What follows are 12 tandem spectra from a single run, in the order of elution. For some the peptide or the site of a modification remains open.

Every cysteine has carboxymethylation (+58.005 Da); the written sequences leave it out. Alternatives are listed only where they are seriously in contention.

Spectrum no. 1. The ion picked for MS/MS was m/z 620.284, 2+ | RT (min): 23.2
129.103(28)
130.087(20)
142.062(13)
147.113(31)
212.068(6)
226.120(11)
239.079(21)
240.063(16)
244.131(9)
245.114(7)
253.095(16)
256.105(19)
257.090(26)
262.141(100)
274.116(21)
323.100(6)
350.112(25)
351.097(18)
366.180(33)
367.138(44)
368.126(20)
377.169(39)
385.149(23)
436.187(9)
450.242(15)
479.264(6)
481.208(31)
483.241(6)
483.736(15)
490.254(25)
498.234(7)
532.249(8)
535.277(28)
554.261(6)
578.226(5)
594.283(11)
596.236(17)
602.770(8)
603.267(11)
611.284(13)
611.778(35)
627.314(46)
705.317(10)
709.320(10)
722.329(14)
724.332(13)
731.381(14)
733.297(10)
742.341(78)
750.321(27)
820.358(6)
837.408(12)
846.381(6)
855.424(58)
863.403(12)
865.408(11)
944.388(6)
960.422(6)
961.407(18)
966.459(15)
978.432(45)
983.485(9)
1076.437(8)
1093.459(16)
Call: [Formyl]-NNQIDHIDDK [30%] or another sequence or form [70%]
Annotated peaks: 129.103: y1-H2O; 130.087: y1-NH3; 147.113: y1; 239.079: b2-H2O; 240.063: b2-NH3; 244.131: y2-H2O; 245.114: y2-NH3; 253.095: DH internal; 257.090: b2; 262.141: y2; 366.180: IDH internal; 367.138: b3-H2O; 368.126: b3-NH3; 377.169: y3; 385.149: b3; 479.264: IDHI internal; 481.208: b4-NH3; 483.241: y8-H2O++; 483.736: y8-NH3++; 490.254: y4; 498.234: b4; 596.236: b5-NH3; 611.284: precursor-H2O++; 611.778: precursor-NH3++; 627.314: y5; 722.329: a6; 724.332: y6-H2O; 733.297: b6-NH3; 742.341: y6; 750.321: b6; 837.408: y7-H2O; 846.381: b7-NH3; 855.424: y7; 863.403: b7; 960.422: b8-H2O; 961.407: b8-NH3; 966.459: y8-NH3; 978.432: b8; 983.485: y8; 1076.437: b9-NH3; 1093.459: b9

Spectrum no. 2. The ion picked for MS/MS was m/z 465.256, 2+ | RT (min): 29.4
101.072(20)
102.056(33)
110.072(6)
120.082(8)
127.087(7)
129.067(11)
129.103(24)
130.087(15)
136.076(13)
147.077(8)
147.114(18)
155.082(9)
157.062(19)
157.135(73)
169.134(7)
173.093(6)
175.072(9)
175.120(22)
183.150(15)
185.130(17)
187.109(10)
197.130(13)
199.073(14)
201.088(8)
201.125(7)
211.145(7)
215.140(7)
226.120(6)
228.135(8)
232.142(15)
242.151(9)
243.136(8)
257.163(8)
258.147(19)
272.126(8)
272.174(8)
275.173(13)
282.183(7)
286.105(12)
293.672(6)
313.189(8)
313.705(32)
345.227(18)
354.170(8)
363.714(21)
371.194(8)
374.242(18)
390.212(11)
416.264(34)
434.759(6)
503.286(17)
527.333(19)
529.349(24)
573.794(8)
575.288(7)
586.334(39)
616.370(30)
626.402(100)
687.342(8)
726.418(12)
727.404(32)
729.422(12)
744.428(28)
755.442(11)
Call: SSEPLALGR [90%]
Formula: C39H68N12O14 | Share of listed intensity explained: 34% | Bond coverage: 7 of 8 | Order not fixed by the main ion series: none
Annotated peaks: 102.056: immonium E; 147.077: a2; 157.062: b2-H2O; 175.072: b2; 175.120: y1; 232.142: y2; 242.151: ALG internal; 282.183: PLA internal; 286.105: b3-H2O; 313.705: y6++; 345.227: y3; 416.264: y4; 529.349: y5; 626.402: y6; 755.442: y7

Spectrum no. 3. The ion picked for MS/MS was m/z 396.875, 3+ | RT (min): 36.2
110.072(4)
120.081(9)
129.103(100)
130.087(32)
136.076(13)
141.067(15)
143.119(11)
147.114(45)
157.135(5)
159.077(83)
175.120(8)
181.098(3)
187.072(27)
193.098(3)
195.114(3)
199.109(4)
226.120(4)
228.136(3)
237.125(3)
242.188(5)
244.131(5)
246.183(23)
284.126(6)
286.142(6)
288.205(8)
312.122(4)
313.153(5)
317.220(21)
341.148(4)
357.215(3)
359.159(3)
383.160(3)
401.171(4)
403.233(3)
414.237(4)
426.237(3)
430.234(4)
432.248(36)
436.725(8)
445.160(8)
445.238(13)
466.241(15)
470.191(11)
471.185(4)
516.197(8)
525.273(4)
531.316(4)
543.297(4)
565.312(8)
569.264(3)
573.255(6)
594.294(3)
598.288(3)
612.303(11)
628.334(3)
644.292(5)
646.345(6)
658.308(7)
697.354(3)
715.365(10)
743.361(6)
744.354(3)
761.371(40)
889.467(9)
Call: DALKDS[Formyl]VDAVK [90%]
Formula: C50H85N13O20 | Share of listed intensity explained: 69% | Bond coverage: 9 of 10 | Order not fixed by the main ion series: D1-A2
Annotated peaks: 129.103: y1-H2O; 130.087: y1-NH3; 147.114: y1; 159.077: a2; 187.072: b2; 242.188: LK internal; 244.131: KD internal; 246.183: y2; 286.142: VDA internal; 317.220: y3; 341.148: KDS[Formyl]-H2O internal; 357.215: LKD internal; 359.159: KDS[Formyl] internal; 401.171: S[Formyl]VDA internal; 414.237: y4-H2O; 432.248: y4; 436.725: y8-NH3++; 445.160: DS[Formyl]VD internal; 445.238: y8++; 525.273: b5-H2O; 531.316: y5; 628.334: y6-H2O; 646.345: y6; 658.308: b6; 743.361: y7-H2O; 761.371: y7; 889.467: y8

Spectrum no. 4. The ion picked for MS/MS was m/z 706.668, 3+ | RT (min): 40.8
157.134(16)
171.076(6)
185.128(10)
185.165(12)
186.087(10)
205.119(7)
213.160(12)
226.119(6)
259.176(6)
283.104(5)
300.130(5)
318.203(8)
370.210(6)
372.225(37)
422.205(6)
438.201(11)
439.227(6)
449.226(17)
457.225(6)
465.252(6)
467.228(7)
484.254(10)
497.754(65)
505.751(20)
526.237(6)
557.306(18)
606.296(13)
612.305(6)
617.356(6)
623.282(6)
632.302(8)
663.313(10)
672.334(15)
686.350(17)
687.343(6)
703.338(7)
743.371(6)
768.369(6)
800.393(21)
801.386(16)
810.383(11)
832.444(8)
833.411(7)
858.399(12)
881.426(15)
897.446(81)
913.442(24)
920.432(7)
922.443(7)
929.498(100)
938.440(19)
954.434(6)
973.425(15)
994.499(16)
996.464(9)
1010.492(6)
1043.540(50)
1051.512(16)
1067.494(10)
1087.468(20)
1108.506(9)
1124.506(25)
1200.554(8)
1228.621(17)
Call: unassigned

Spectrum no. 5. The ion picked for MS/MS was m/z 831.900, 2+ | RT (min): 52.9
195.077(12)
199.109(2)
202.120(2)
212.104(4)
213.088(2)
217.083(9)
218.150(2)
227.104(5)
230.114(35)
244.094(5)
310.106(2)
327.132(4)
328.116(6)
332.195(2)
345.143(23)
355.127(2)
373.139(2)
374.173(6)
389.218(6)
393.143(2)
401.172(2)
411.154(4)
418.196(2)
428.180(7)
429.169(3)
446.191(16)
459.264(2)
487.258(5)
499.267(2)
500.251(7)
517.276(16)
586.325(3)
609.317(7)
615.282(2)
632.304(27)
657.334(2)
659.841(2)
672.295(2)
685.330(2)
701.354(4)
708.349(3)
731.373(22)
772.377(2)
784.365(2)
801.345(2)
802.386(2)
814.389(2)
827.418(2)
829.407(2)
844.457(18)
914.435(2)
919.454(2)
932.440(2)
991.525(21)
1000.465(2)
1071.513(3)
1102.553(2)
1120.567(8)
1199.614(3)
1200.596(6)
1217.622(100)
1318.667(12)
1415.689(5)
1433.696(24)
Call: TQDTPEFLVDQGNAK [99%]
Formula: C71H111N19O27 | Share of listed intensity explained: 90% | Bond coverage: 12 of 14 | Source protein: BPI fold containing family B member 1 (BPIFB1, A0A4X1T1S8) | Order not fixed by the main ion series: T1-Q2, A14-K15
Annotated peaks: 199.109: TP internal; 202.120: a2; 212.104: b2-H2O; 213.088: b2-NH3; 217.083: DT internal; 218.150: y2; 227.104: PE internal; 230.114: b2; 244.094: QD internal; 327.132: b3-H2O; 328.116: b3-NH3; 332.195: y3; 345.143: b3; 374.173: PEF internal; 389.218: y4; 418.196: a4; 428.180: b4-H2O; 429.169: b4-NH3; 446.191: b4; 487.258: y9-H2O++; 500.251: y5-NH3; 517.276: y5; 586.325: PEFLV internal; 609.317: y11++; 615.282: y6-NH3; 632.304: y6; 659.841: y12++; 672.295: b6; 701.354: PEFLVD internal; 708.349: y13-H2O++; 731.373: y7; 772.377: y14-H2O++; 801.345: b7-H2O; 844.457: y8; 914.435: b8-H2O; 932.440: b8; 991.525: y9; 1102.553: y10-H2O; 1120.567: y10; 1199.614: y11-H2O; 1200.596: y11-NH3; 1217.622: y11; 1318.667: y12; 1415.689: y13-H2O; 1433.696: y13

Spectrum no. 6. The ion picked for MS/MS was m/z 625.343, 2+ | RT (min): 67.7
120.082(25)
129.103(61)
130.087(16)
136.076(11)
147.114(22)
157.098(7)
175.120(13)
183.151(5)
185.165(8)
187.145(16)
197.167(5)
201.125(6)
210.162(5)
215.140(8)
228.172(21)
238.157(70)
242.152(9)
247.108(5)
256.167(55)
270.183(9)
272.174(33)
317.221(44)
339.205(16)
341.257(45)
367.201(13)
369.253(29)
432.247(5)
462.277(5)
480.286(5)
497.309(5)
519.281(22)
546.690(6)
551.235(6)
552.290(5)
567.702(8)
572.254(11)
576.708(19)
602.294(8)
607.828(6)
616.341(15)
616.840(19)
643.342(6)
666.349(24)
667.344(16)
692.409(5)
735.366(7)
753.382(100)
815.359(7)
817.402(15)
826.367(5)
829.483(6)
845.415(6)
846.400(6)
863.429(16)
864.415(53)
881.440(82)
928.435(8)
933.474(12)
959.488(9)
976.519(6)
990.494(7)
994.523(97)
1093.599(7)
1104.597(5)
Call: [Formyl]-KVLQSFSDGLK [90%]
Formula: C56H92N14O18 | Share of listed intensity explained: 74% | Bond coverage: 10 of 10 | Order not fixed by the main ion series: none
Annotated peaks: 120.082: immonium F; 129.103: a1; 130.087: y1-NH3; 147.114: y1; 157.098: b1; 228.172: a2; 238.157: b2-H2O; 242.152: LQ internal; 256.167: b2; 317.221: y3; 341.257: a3; 369.253: b3; 432.247: y4; 480.286: b4-NH3; 497.309: b4; 519.281: y5; 552.290: b10++; 616.341: precursor-H2O++; 616.840: precursor-NH3++; 666.349: y6; 735.366: y7-H2O; 753.382: y7; 863.429: y8-H2O; 864.415: y8-NH3; 881.440: y8; 933.474: b8; 976.519: y9-H2O; 990.494: b9; 994.523: y9; 1093.599: y10

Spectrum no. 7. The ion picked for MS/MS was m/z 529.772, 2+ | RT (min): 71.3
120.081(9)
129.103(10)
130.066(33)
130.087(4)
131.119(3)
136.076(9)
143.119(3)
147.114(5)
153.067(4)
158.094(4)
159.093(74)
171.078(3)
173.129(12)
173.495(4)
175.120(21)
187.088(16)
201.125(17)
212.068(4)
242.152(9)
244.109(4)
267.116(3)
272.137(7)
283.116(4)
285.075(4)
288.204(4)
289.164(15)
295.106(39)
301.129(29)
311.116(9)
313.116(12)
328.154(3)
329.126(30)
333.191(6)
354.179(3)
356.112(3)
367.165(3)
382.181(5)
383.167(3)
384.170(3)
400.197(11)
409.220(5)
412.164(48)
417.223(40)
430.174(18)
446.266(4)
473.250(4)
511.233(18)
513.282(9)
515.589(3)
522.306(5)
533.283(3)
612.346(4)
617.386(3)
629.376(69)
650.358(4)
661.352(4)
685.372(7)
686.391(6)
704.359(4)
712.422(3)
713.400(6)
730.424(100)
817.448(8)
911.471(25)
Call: [Formyl]-GGWTVIQNR [90%]
Formula: C46H71N15O14 | Share of listed intensity explained: 65% | Bond coverage: 5 of 8 | Order not fixed by the main ion series: G1-W3, V5-I6
Annotated peaks: 158.094: y1-NH3; 159.093: immonium W; 173.129: TV-CO internal; 175.120: y1; 201.125: TV internal; 242.152: IQ internal; 244.109: GW internal; 272.137: y2-NH3; 289.164: y2; 301.129: a3; 311.116: b3-H2O; 329.126: b3; 400.197: y3-NH3; 412.164: b4-H2O; 417.223: y3; 430.174: b4; 511.233: b5-H2O; 513.282: y4-NH3; 612.346: y5-NH3; 629.376: y5; 713.400: y6-NH3; 730.424: y6

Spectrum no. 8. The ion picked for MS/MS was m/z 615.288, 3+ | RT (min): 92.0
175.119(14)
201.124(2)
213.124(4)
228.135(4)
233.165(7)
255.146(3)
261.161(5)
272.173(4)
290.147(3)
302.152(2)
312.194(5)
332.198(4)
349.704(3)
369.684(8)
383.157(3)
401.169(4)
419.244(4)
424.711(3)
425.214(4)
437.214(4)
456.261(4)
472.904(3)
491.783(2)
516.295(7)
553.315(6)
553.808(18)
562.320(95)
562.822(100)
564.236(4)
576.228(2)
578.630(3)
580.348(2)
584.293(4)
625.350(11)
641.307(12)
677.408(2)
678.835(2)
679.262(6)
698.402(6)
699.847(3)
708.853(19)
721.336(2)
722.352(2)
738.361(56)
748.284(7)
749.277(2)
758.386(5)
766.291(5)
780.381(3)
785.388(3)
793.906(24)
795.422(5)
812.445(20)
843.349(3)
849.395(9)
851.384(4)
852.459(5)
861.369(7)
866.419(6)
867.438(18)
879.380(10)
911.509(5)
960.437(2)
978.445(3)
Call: [Formyl]-EKDYDSLVQPGFFDR [85%] or another sequence or form [15%]
Formula: C83H118N20O28 | Share of listed intensity explained: 29% | Bond coverage: 11 of 14 | Order not fixed by the main ion series: E1-D3, G11-F12
Annotated peaks: 175.119: y1; 290.147: y2; 302.152: PGF internal; 369.684: y6++; 383.157: b3-H2O; 401.169: b3; 424.711: y7-H2O++; 437.214: y3; 564.236: b4; 641.307: y5; 679.262: b5; 721.336: y6-NH3; 722.352: y12++; 738.361: y6; 748.284: b6-H2O; 766.291: b6; 849.395: y7-NH3; 851.384: a7; 861.369: b7-H2O; 866.419: y7; 879.380: b7; 960.437: b8-H2O; 978.445: b8

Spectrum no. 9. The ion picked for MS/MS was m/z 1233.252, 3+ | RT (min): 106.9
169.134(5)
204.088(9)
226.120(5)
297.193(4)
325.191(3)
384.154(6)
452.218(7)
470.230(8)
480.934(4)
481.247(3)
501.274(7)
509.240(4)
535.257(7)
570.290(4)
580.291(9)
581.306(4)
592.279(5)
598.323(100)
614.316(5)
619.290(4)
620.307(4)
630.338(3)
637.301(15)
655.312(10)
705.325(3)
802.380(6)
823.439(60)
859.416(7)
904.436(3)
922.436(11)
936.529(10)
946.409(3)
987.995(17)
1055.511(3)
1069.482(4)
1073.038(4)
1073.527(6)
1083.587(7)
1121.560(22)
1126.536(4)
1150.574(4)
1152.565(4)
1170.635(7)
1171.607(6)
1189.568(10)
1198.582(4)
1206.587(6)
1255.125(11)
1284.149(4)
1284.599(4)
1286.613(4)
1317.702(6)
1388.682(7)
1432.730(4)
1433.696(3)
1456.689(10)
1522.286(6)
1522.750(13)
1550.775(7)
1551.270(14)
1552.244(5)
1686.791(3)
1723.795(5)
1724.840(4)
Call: TGDAGPVGPP[Oxidation]GP[Oxidation]PGPP[Oxidation]GPP[Oxidation]GPPSGGFDFSFLPQPPQEK [20%] or TGDAGPVGP[Oxidation]PGPP[Oxidation]GPP[Oxidation]GPP[Oxidation]GPPSGGFDFSFLPQPPQEK [20%] or another sequence or form [60%]
These differ only in where the modification sits.
Annotated peaks (top candidate): 226.120: PQ internal; 325.191: AGPV internal; 384.154: b5-H2O; 452.218: PPQE internal; 501.274: y4; 509.240: P[Oxidation]GPPSG internal; 535.257: PP[Oxidation]GP[Oxidation]PG internal; 581.306: y5-NH3; 598.323: y5; 637.301: b8-H2O; 655.312: b8; 823.439: y7; 904.436: b11-H2O; 922.436: b11; 936.529: y8; 987.995: y18++; 1073.038: y20++; 1083.587: y9; 1121.560: y21++; 1170.635: y10; 1189.568: b14; 1206.587: y23++; 1255.125: y24++; 1286.613: b15; 1317.702: y11; 1388.682: y27++; 1432.730: y12; 1456.689: b17; 1550.775: y31++; 1551.270: y31++ isotope; 1723.795: b20

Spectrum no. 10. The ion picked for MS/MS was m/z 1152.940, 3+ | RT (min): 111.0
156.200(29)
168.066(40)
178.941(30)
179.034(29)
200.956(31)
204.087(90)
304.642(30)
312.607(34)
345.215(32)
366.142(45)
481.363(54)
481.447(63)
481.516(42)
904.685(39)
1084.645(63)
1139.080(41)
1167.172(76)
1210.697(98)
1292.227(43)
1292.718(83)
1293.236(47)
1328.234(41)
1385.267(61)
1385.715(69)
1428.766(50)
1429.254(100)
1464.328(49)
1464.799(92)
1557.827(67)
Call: no peptide assigned

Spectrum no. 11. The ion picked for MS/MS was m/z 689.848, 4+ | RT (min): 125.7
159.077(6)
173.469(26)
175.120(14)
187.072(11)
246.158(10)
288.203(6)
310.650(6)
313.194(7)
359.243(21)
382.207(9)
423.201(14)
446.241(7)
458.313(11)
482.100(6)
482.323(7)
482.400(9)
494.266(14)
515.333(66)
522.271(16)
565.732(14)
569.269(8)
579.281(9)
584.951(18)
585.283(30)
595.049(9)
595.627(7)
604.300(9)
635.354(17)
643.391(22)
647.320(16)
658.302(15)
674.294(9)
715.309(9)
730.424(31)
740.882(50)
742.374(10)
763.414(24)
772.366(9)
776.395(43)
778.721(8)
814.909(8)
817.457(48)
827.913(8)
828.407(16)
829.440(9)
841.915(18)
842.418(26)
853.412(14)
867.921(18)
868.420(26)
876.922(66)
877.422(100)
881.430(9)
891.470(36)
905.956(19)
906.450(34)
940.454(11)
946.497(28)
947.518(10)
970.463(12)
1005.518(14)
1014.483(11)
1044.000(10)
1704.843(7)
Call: DAVHVLQQLPLLDAMQESSQGVLAR and a calcium ion in place of two protons (+37.947 Da), position not fixed by the fragments [90%]
Source protein: BPI fold containing family B member 1 (BPIFB1, A0A4X1T1S8)
Annotated peaks: 159.077: a2; 175.120: y1; 187.072: b2; 246.158: y2; 359.243: y3; 382.207: b7++; 423.201: b4; 446.241: b8++; 458.313: y4; 494.266: b9-NH3++; 515.333: y5; 522.271: b5; 635.354: b6; 643.391: y6; 715.309: y13++; 730.424: y7; 740.882: b13++; 763.414: b7; 776.395: b14++; 817.457: y8; 841.915: b15++; 842.418: b15++ isotope; 867.921: y16-H2O++; 868.420: y16-H2O++ isotope; 876.922: y16++; 877.422: y16++ isotope; 891.470: b8; 905.956: b16++; 906.450: b16++ isotope; 946.497: y9; 970.463: b17++

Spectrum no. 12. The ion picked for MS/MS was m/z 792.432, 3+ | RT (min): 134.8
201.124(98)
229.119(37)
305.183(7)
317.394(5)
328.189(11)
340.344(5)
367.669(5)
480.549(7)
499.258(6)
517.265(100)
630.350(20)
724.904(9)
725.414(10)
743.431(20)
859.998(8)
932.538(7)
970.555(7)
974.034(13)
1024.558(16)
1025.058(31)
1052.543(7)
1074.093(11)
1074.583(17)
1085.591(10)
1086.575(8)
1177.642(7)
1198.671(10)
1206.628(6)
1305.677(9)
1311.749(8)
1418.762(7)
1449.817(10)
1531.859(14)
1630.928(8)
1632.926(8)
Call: DIVTNN[Deamidated]GVIHLIDQVLIPDSAK [80%] or DIVTN[Deamidated]NGVIHLIDQVLIPDSAK [15%]
These differ only in where the modification sits.
Annotated peaks (top candidate): 201.124: a2; 229.119: b2; 305.183: y3; 328.189: b3; 499.258: y5-H2O; 517.265: y5; 630.350: y6; 724.904: y13++; 725.414: y7-H2O; 743.431: y7; 970.555: y9; 974.034: y18++; 1024.558: y19++; 1025.058: y19++ isotope; 1074.093: y20++; 1085.591: y10; 1177.642: b11; 1198.671: y11; 1311.749: y12

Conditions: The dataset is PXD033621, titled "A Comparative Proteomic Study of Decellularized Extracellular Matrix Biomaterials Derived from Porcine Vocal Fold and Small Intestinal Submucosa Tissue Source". The sample under study is from Sus scrofa. The study compares the proteomes of decellularized extracellular matrix (dECM) biomaterials from two porcine tissue sources. Native vocal fold tissue, vocal fold dECM, and a commercial small intestinal submucosa dECM were each analysed in six runs. Recorded for this sample: material: vocal fold; treatment: decellularized. The protein sample was treated with trypsin for digestion. Instrument used: Orbitrap Fusion.